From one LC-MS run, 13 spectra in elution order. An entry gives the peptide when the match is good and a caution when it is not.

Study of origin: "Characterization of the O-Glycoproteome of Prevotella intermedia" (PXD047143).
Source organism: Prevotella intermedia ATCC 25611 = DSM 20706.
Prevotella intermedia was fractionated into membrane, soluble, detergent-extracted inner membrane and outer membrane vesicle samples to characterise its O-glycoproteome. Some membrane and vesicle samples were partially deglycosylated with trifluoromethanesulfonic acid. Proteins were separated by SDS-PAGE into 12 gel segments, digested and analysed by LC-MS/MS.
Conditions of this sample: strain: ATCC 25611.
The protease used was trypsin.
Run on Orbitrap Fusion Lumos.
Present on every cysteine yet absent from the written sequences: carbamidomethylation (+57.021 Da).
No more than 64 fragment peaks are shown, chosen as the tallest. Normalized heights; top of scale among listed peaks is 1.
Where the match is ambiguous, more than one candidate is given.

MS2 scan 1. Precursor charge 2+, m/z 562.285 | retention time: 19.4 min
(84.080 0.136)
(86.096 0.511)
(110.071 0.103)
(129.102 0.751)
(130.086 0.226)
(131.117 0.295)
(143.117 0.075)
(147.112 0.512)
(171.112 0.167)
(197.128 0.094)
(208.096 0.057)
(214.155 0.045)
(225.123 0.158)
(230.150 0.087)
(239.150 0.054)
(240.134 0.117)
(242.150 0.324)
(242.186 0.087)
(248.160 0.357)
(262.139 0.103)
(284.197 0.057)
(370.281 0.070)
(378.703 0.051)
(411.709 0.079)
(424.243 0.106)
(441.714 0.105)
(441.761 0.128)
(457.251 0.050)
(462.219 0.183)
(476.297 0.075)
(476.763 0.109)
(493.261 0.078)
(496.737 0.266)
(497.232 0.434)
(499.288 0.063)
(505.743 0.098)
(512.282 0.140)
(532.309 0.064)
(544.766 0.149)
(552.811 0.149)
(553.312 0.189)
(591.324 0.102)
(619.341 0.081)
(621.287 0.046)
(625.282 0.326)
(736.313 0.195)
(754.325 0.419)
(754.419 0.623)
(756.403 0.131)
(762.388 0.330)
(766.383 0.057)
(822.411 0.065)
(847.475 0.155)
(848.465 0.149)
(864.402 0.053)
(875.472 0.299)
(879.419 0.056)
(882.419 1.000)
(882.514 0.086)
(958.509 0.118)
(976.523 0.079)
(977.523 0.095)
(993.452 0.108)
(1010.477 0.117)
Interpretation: IQKEYGE[Methyl]DK
Conf.: 85%
Runners-up: none
Fragment matches:
| m/z | ion |
|---|---|
| 882.419 | y7+ |
| 129.102 | y1-H2O+ |
| 147.112 | y1+ |
| 86.096 | L/I immonium |
| 497.232 | y8-NH3++ |
| 754.325 | y6+ |
| 625.282 | y5+ |
| 242.150 | b2+ |
| 496.737 | y8-H2O++ |
| 130.086 | y1-NH3+ |
| 736.313 | y6-H2O+ |
| 462.219 | y4+ |
| 225.123 | b2-NH3+ |
| 84.080 | K-NH3 immonium |
| 1010.477 | y8+ |
| 993.452 | y8-NH3+ |
| 441.714 | y7++ |
| 262.139 | y2+ |
| 505.743 | y8++ |
| 499.288 | b4+ |
| 864.402 | y7-H2O+ |
| 214.155 | a2+ |

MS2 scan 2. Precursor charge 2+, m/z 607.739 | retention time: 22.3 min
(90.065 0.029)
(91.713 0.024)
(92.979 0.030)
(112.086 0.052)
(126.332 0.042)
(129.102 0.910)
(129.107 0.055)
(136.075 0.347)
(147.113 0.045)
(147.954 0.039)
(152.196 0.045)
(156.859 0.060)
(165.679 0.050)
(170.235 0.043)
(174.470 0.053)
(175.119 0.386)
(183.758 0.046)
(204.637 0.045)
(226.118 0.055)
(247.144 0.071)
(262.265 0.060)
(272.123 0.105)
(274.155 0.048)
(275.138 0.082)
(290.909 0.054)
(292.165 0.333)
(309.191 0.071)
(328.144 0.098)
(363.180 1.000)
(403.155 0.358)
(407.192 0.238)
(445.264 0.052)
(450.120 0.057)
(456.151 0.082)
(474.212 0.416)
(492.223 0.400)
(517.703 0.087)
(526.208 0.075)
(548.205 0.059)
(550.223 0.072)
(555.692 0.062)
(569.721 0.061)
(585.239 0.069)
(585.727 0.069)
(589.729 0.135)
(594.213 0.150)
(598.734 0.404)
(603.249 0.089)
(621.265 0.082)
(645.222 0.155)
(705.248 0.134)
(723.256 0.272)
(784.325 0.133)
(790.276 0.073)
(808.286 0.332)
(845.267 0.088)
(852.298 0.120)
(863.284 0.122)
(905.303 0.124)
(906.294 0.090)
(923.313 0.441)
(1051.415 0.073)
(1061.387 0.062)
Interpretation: YKDYEEGMR plus an aluminium ion in place of three protons (+23.958 Da), site not determined
Conf.: 90%
Runners-up: none
Fragment matches:
| m/z | ion |
|---|---|
| 363.180 | y3+ |
| 923.313 | y7+ |
| 474.212 | y4-H2O+ |
| 598.734 | precursor-H2O++ |
| 492.223 | y4+ |
| 175.119 | y1+ |
| 136.075 | Y immonium |
| 292.165 | b2+ |
| 808.286 | y6+ |
| 723.256 | b5+ |
| 407.192 | b3+ |
| 645.222 | y5+ |
| 705.248 | b5-H2O+ |
| 905.303 | y7-H2O+ |
| 852.298 | b6+ |
| 906.294 | y7-NH3+ |
| 275.138 | b2-NH3+ |
| 526.208 | y8++ |
| 790.276 | y6-H2O+ |
| 1051.415 | y8+ |
| 112.086 | R-NH3 immonium |
| 274.155 | b2-H2O+ |

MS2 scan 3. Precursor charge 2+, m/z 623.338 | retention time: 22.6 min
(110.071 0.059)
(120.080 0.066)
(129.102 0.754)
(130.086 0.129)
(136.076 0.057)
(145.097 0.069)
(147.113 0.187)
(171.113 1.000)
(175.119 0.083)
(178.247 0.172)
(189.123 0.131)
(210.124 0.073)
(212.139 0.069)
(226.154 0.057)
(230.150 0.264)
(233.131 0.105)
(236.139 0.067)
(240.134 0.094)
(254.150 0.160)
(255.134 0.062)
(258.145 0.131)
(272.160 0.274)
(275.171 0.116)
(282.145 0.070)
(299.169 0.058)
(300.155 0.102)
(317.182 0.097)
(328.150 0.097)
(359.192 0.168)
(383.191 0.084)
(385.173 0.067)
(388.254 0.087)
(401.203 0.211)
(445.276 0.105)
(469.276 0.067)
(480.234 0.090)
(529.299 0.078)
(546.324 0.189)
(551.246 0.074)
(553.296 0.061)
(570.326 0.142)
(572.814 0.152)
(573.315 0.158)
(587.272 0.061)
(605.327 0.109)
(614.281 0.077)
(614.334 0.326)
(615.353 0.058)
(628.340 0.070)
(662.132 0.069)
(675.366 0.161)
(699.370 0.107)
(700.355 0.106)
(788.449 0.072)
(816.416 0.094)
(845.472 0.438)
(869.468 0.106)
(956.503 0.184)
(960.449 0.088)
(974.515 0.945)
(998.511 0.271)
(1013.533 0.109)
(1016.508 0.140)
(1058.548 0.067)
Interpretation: [Acetyl]-TKEGLETGLQK
Conf.: 75%
Runners-up: TK[Acetyl]EGLETGLQK (15%)
Fragment matches under the best match:
| m/z | ion |
|---|---|
| 171.113 | internal GL |
| 974.515 | y9+ |
| 129.102 | y1-H2O+ |
| 845.472 | y8+ |
| 614.334 | precursor-H2O++ |
| 272.160 | b2+ |
| 401.203 | b3+ |
| 546.324 | y5+ |
| 147.113 | y1+ |
| 956.503 | y9-H2O+ |
| 675.366 | y6+ |
| 254.150 | b2-H2O+ |
| 258.145 | y2-NH3+ |
| 130.086 | y1-NH3+ |
| 275.171 | y2+ |
| 700.355 | b6+ |
| 445.276 | y4+ |
| 300.155 | internal EGL |
| 388.254 | y3+ |
| 383.191 | b3-H2O+ |
| 529.299 | y5-NH3+ |
| 788.449 | y7+ |
| 282.145 | internal EGL-H2O |
| 255.134 | b2-NH3+ |
| 553.296 | b5-H2O+ |
| 299.169 | internal GLQ |

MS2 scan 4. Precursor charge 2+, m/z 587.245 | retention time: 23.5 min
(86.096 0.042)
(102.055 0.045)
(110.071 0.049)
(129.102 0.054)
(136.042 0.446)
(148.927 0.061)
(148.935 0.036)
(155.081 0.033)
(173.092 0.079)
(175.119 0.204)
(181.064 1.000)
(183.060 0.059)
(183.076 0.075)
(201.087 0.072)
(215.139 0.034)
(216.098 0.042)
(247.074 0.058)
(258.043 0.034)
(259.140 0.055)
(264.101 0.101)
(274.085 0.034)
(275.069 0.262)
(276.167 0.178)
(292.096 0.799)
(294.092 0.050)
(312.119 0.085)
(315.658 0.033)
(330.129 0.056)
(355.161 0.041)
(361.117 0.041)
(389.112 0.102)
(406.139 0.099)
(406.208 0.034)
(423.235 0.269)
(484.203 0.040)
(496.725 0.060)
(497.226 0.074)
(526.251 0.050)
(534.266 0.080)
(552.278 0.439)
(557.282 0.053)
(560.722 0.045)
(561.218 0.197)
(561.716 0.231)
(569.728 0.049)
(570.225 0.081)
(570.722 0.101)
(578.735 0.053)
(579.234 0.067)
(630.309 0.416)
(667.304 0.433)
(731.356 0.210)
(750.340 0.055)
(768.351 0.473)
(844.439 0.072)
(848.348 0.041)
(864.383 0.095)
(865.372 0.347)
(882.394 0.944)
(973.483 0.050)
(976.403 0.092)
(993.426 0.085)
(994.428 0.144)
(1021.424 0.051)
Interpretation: M[Dioxidation]QNTDEFTR
Conf.: 90%
Runners-up: none
Fragment matches:
| m/z | ion |
|---|---|
| 882.394 | y7+ |
| 292.096 | b2+ |
| 768.351 | y6+ |
| 136.042 | a1+ |
| 552.278 | y4+ |
| 667.304 | y5+ |
| 865.372 | y7-NH3+ |
| 423.235 | y3+ |
| 275.069 | b2-NH3+ |
| 175.119 | y1+ |
| 276.167 | y2+ |
| 389.112 | b3-NH3+ |
| 264.101 | a2+ |
| 406.139 | b3+ |
| 864.383 | y7-H2O+ |
| 993.426 | y8-NH3+ |
| 534.266 | y4-H2O+ |
| 497.226 | y8-H2O++ isotope |
| 579.234 | precursor-NH3++ isotope |
| 496.725 | y8-H2O++ |
| 750.340 | y6-H2O+ |
| 259.140 | y2-NH3+ |
| 578.735 | precursor-NH3++ |
| 102.055 | E immonium |
| 216.098 | internal NT |
| 274.085 | b2-H2O+ |
| 406.208 | y3-NH3+ |

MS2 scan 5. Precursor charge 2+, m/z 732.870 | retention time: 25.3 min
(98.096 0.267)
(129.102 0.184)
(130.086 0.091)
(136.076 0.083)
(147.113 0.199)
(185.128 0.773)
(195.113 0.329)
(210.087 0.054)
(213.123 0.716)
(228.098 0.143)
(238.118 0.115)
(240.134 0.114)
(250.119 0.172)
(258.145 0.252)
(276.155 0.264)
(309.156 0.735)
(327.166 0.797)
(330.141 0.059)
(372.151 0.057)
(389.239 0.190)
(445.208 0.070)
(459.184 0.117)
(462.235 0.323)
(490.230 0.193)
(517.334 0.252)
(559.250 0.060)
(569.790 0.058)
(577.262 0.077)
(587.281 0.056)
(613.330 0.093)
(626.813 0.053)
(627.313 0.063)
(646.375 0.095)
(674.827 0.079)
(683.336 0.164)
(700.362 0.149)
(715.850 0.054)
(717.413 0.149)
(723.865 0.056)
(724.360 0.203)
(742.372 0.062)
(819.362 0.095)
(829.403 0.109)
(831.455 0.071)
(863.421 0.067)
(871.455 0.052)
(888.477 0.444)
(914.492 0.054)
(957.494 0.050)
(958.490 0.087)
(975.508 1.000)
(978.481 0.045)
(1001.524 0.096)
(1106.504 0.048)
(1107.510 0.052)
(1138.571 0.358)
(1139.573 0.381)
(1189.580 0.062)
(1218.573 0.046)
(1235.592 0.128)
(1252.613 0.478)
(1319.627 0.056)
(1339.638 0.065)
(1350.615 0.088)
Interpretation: [Delta:H(2)C(2)]-VSNYSGNAEKIEK
Conf.: 80%
Runners-up: none
Fragment matches:
| m/z | ion |
|---|---|
| 975.508 | y9+ |
| 327.166 | b3+ |
| 185.128 | a2+ |
| 309.156 | b3-H2O+ |
| 213.123 | b2+ |
| 1252.613 | y11+ |
| 888.477 | y8+ |
| 1139.573 | y10+ isotope |
| 1138.571 | y10+ |
| 195.113 | b2-H2O+ |
| 462.235 | a4+ |
| 98.096 | a1+ |
| 276.155 | y2+ |
| 258.145 | y2-H2O+ |
| 517.334 | y4+ |
| 724.360 | precursor-NH3++ |
| 147.113 | y1+ |
| 490.230 | b4+ |
| 389.239 | y3+ |
| 129.102 | y1-H2O+ |
| 717.413 | y6+ |
| 1235.592 | y11-NH3+ |
| 646.375 | y5+ |
| 819.362 | b8+ |
| 130.086 | y1-NH3+ |
| 958.490 | y9-NH3+ |
| 136.076 | Y immonium |
| 577.262 | b5+ |
| 831.455 | y7+ |
| 1339.638 | y12+ |
| 627.313 | y11++ isotope |
| 1189.580 | b11+ |
| 559.250 | b5-H2O+ |
| 330.141 | internal SGNA |
| 569.790 | y10++ |
| 372.151 | internal GNAE |
| 723.865 | precursor-H2O++ |
| 626.813 | y11++ |
| 871.455 | y8-NH3+ |
| 957.494 | y9-H2O+ |

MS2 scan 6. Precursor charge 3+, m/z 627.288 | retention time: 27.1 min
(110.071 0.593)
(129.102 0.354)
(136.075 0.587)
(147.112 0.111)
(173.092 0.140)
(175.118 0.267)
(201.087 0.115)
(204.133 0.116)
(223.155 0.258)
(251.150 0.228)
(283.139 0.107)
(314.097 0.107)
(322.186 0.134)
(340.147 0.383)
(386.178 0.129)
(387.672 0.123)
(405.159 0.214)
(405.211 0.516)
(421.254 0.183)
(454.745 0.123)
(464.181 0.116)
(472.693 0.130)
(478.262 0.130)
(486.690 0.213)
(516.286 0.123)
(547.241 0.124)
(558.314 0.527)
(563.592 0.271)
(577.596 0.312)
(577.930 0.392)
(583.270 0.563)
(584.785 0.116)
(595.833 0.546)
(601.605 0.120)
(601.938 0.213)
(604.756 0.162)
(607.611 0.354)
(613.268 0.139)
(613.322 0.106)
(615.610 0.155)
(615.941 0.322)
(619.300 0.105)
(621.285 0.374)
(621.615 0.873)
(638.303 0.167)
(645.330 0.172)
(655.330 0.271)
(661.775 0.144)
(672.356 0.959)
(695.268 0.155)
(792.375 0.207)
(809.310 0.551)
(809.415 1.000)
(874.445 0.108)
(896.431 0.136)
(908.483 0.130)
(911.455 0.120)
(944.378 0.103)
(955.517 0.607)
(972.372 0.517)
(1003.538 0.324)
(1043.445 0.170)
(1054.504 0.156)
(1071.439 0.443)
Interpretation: DNRVDANYVHNHVFR and an aluminium ion in place of three protons (+23.958 Da), position not fixed by the fragments
Conf.: 90%
Runners-up: none
Fragment matches:
| m/z | ion |
|---|---|
| 809.415 | y6+ |
| 672.356 | y5+ |
| 621.615 | precursor-NH3+++ |
| 110.071 | H immonium |
| 136.075 | Y immonium |
| 809.310 | b7+ |
| 558.314 | y4+ |
| 972.372 | b8+ |
| 405.211 | y6++ |
| 1071.439 | b9+ |
| 621.285 | precursor-H2O+++ |
| 655.330 | y5-NH3+ |
| 175.118 | y1+ |
| 405.159 | b7++ |
| 486.690 | b8++ |
| 421.254 | y3+ |
| 1043.445 | a9+ |
| 604.756 | b10++ |
| 695.268 | b6+ |
| 661.775 | b11++ |
| 322.186 | y2+ |
| 908.483 | y7+ |
| 386.178 | b3+ |
| 454.745 | y7++ |
| 584.785 | y9-NH3++ |
| 944.378 | a8+ |

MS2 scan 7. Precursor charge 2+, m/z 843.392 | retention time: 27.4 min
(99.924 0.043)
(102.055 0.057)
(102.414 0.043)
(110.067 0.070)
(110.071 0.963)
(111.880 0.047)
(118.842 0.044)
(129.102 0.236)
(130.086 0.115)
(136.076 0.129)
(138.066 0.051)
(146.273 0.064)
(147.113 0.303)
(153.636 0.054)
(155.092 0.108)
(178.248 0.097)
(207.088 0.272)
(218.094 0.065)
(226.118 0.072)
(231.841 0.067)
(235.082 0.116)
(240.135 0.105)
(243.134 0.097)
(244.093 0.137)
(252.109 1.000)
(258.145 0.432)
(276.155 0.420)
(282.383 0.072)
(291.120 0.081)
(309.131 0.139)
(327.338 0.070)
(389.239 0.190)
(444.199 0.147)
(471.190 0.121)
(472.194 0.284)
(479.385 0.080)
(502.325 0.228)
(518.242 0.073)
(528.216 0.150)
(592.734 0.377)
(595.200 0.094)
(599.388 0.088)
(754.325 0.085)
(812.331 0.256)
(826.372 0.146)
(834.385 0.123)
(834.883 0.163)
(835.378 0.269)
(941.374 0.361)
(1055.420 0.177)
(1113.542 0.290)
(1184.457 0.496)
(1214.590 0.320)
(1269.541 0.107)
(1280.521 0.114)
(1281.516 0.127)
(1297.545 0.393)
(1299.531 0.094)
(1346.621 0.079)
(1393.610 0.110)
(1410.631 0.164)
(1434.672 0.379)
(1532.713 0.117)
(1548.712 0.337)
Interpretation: HNGYTE[Dehydrated]GAENELIEK
Conf.: 55%
Runners-up: HNGYT[Dehydrated]EGAENELIEK (15%); HNGYTEGAE[Dehydrated]NELIEK (10%)
Fragment matches under the best match:
| m/z | ion |
|---|---|
| 252.109 | b2+ |
| 110.071 | H immonium |
| 1184.457 | b11+ |
| 258.145 | y2-H2O+ |
| 276.155 | y2+ |
| 1297.545 | b12+ |
| 1434.672 | y13+ |
| 592.734 | b11++ |
| 941.374 | b9+ |
| 1548.712 | y14+ |
| 1214.590 | y11+ |
| 147.113 | y1+ |
| 1113.542 | y10+ |
| 472.194 | b4+ |
| 835.378 | precursor-NH3++ isotope |
| 812.331 | b8+ |
| 129.102 | y1-H2O+ |
| 502.325 | y4+ |
| 389.239 | y3+ |
| 1055.420 | b10+ |
| 1410.631 | b13+ |
| 834.883 | precursor-NH3++ |
| 528.216 | b10++ |
| 444.199 | a4+ |
| 309.131 | b3+ |
| 244.093 | internal EN |
| 136.076 | Y immonium |
| 1281.516 | b12-NH3+ isotope |
| 834.385 | precursor-H2O++ |
| 471.190 | b9++ |
| 235.082 | b2-NH3+ |
| 130.086 | y1-NH3+ |
| 1280.521 | b12-NH3+ |
| 1393.610 | b13-NH3+ |
| 1269.541 | a12+ |
| 243.134 | internal EL |
| 291.120 | b3-H2O+ |
| 102.055 | E immonium |

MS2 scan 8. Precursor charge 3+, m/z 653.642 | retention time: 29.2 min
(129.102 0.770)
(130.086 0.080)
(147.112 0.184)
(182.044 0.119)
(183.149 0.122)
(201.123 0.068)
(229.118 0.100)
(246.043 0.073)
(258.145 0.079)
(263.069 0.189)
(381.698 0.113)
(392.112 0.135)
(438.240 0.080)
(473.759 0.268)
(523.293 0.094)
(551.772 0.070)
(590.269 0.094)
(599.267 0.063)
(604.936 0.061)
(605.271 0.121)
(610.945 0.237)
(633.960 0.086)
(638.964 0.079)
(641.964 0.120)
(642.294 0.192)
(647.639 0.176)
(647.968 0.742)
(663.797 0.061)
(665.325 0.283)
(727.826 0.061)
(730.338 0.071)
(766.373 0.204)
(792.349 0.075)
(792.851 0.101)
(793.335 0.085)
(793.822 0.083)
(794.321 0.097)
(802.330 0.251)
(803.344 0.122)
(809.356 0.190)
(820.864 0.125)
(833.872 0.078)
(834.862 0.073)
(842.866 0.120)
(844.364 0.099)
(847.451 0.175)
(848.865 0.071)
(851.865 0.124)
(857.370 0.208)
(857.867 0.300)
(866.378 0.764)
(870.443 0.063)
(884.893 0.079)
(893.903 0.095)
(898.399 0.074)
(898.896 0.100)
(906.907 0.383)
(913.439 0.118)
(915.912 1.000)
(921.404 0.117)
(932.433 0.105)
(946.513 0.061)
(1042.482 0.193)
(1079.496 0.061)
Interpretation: KVNYEQGIQLENETQK, carrying a calcium ion in place of two protons (+37.947 Da) at an undetermined site
Conf.: 90%
Runners-up: none
Fragment matches:
| m/z | ion |
|---|---|
| 915.912 | y15++ |
| 129.102 | y1-H2O+ |
| 866.378 | y14++ |
| 647.968 | precursor-NH3+++ |
| 906.907 | b15++ |
| 857.867 | y14-NH3++ |
| 610.945 | y15+++ |
| 857.370 | y14-H2O++ |
| 809.356 | y13++ |
| 147.112 | y1+ |
| 647.639 | precursor-H2O+++ |
| 842.866 | b14++ |
| 381.698 | b6++ |
| 792.851 | b13++ isotope |
| 898.896 | b15-NH3++ isotope |
| 590.269 | y10-H2O++ |
| 130.086 | y1-NH3+ |
| 258.145 | y2-NH3+ |
| 833.872 | b14-H2O++ |
| 792.349 | b13++ |
| 898.399 | b15-NH3++ |
| 599.267 | y10++ |
| 727.826 | b12++ |

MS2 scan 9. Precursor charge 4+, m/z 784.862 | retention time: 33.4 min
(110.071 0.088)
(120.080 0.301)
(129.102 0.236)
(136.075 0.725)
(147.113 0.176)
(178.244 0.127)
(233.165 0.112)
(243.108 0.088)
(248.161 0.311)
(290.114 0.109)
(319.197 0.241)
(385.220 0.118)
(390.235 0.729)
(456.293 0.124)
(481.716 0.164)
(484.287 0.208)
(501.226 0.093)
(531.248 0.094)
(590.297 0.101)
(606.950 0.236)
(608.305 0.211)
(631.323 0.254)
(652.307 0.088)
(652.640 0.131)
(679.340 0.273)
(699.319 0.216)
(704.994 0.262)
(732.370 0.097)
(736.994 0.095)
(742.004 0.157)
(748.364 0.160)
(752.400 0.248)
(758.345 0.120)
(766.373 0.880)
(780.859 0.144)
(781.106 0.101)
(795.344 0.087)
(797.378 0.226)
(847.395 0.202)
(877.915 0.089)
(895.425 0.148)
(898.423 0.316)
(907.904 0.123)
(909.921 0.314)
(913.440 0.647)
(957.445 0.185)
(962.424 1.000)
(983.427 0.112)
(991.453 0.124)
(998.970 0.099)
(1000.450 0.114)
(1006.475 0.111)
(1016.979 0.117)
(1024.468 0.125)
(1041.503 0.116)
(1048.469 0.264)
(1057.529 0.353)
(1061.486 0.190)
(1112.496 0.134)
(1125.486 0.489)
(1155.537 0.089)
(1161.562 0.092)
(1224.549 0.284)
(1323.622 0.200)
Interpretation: IRDVM[Oxidation]TDDYVVKDHDYNQFSAW[Dioxidation]AATK
Conf.: 90%
Runners-up: none
Fragment matches:
| m/z | ion |
|---|---|
| 962.424 | b8+ |
| 766.373 | y7+ |
| 390.235 | y4+ |
| 136.075 | Y immonium |
| 913.440 | y8+ |
| 1125.486 | b9+ |
| 898.423 | b8-CH4SO+ |
| 909.921 | b15++ |
| 248.161 | y2+ |
| 120.080 | F immonium |
| 1224.549 | b10+ |
| 679.340 | y6+ |
| 1048.469 | b17++ |
| 631.323 | b5+ |
| 319.197 | y3+ |
| 606.950 | b15+++ |
| 129.102 | y1-H2O+ |
| 699.319 | b17+++ |
| 608.305 | y5+ |
| 484.287 | b4+ |
| 847.395 | b7+ |
| 1323.622 | b11+ |
| 1061.486 | b9-CH4SO+ |
| 147.113 | y1+ |
| 481.716 | b8++ |
| 748.364 | y7-H2O+ |
| 742.004 | b18+++ |
| 895.425 | y8-H2O+ |
| 1112.496 | b18++ |
| 1024.468 | y9-NH3+ |
| 456.293 | a4+ |
| 991.453 | b16++ |
| 385.220 | b3+ |
| 1041.503 | y9+ |
| 1006.475 | y17++ |
| 290.114 | internal AW[Dioxidation] |
| 590.297 | y5-H2O+ |
| 732.370 | b6+ |
| 1155.537 | y10+ |
| 243.108 | internal NQ |
| 110.071 | H immonium |

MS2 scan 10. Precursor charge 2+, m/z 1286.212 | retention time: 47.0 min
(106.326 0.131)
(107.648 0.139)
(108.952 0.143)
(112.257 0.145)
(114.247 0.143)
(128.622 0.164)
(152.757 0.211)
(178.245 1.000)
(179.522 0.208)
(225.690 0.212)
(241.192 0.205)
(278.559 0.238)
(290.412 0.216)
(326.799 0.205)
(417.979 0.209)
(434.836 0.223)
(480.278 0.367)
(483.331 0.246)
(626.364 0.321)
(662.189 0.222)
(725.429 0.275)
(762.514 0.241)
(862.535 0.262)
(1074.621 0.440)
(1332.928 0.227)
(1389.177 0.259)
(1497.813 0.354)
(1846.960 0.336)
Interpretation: YIVHLVSNNKN[Deamidated]TLPDLAVVYGLK
Conf.: 20%
Runners-up: YIVHLVSN[Deamidated]NKNTLPDLAVVYGLK (20%); YIVHLVSNN[Deamidated]KNTLPDLAVVYGLK (20%)
Fragment matches under the best match:
| m/z | ion |
|---|---|
| 1074.621 | y10+ |
| 480.278 | y4+ |
| 1497.813 | b13+ |
| 1846.960 | y17+ |
| 626.364 | b5+ |
| 725.429 | b6+ |
| 862.535 | y8+ |

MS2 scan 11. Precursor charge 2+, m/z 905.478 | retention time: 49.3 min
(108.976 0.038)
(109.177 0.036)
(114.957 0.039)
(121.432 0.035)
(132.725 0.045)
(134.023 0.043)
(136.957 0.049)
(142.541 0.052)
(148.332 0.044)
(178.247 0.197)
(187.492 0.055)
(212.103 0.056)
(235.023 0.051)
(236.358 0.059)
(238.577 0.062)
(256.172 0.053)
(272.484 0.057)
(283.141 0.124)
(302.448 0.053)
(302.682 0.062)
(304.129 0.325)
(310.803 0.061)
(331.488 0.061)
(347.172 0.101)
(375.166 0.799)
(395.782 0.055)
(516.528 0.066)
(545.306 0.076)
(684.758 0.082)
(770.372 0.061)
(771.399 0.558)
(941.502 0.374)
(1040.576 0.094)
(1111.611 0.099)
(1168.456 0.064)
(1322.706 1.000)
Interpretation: [Delta:H(2)C(2)]-YGGALPNAVGIPEEQLR
Conf.: 90%
Runners-up: none
Fragment matches:
| m/z | ion |
|---|---|
| 1322.706 | y12+ |
| 375.166 | b4+ |
| 771.399 | y6+ |
| 941.502 | y8+ |
| 304.129 | b3+ |
| 283.141 | internal PNA |
| 347.172 | a4+ |
| 1111.611 | y10+ |
| 1040.576 | y9+ |
| 545.306 | y4+ |
| 212.103 | internal PN |

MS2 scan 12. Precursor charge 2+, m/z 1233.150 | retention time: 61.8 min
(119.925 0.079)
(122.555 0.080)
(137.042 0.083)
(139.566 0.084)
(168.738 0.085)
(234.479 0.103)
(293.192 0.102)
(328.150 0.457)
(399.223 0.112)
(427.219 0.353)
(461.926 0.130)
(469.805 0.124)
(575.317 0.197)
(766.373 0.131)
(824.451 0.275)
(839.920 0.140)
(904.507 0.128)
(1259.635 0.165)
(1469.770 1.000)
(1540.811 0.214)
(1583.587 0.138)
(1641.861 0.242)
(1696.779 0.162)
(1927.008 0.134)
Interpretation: [Acetyl]-LGDVLGNITAPLSQAGNNIGETIR
Conf.: 40%
Runners-up: none
Fragment matches:
| m/z | ion |
|---|---|
| 1469.770 | y14+ |
| 328.150 | b3+ |
| 427.219 | b4+ |
| 824.451 | b8+ |
| 1641.861 | y16+ |
| 1540.811 | y15+ |
| 575.317 | y5+ |
| 1259.635 | y12+ |
| 399.223 | a4+ |

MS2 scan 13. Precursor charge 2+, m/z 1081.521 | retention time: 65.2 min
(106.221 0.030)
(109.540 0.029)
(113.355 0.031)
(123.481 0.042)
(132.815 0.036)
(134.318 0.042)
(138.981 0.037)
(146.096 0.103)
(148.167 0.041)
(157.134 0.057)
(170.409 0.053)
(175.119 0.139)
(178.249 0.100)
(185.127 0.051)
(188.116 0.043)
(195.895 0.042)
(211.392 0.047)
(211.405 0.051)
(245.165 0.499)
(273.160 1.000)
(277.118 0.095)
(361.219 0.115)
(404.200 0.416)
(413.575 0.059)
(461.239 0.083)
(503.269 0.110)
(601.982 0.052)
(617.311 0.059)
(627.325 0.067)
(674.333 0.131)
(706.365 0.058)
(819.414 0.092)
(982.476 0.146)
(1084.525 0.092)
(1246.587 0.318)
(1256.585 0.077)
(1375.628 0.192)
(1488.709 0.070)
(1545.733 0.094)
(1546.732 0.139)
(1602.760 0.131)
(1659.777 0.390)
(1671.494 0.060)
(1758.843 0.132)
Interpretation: [Delta:H(2)C(2)]-VFMVGGGLEYTYNNMVSVR
Conf.: 85%
Runners-up: none
Fragment matches:
| m/z | ion |
|---|---|
| 273.160 | b2+ |
| 245.165 | a2+ |
| 404.200 | b3+ |
| 1659.777 | y15+ |
| 1246.587 | y10+ |
| 1375.628 | y11+ |
| 982.476 | y8+ |
| 175.119 | y1+ |
| 1546.732 | y13+ isotope |
| 1758.843 | y16+ |
| 1602.760 | y14+ |
| 674.333 | b7+ |
| 361.219 | y3+ |
| 503.269 | b4+ |
| 1545.733 | y13+ |
| 819.414 | y7+ |
| 1488.709 | y12+ |
| 617.311 | b6+ |